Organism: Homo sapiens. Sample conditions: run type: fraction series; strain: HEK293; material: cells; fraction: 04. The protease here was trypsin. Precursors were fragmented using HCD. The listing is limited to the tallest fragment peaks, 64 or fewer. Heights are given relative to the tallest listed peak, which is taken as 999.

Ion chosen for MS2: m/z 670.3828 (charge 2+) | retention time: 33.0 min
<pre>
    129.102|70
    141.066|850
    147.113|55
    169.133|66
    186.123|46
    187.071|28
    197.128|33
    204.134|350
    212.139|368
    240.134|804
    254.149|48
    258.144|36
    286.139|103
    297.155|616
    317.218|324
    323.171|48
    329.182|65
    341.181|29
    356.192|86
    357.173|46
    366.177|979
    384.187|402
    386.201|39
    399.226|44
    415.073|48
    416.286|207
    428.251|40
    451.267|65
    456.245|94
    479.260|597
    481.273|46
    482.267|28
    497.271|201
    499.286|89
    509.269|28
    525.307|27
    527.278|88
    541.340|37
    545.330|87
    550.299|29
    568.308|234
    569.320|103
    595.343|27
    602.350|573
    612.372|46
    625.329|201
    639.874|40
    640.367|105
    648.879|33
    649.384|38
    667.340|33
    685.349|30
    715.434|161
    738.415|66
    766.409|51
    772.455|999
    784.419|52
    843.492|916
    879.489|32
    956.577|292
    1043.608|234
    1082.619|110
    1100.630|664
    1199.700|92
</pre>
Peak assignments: 129.102 [y1-H2O] | 141.066 [b1] | 147.113 [y1] | 186.123 [y2-H2O] | 187.071 [internal GE] | 204.134 [y2] | 212.139 [a2] | 240.134 [b2] | 258.144 [internal GSL] | 286.139 [internal GEV] | 297.155 [b3] | 317.218 [y3] | 329.182 [internal GSLA] | 356.192 [a4] | 357.173 [internal GIGE] | 366.177 [b4-H2O] | 384.187 [b4] | 399.226 [internal IGEV] | 416.286 [y4] | 479.260 [b5-H2O] | 497.271 [b5] | 545.330 [y5] | 550.299 [b6-H2O] | 568.308 [b6] | 602.350 [y6] | 625.329 [b7] | 715.434 [y7] | 738.415 [b8] | 772.455 [y8] | 843.492 [y9] | 956.577 [y10] | 1043.608 [y11] | 1082.619 [y12-H2O] | 1100.630 [y12] | 1199.700 [y13]
Peptide call: [+43.0058]-PVGSLAGIGEVLGK
P(correct): 0.99
Elemental formula: C59H102N16O19 | Matched intensity: 88% | Residues whose order the peaks leave open: none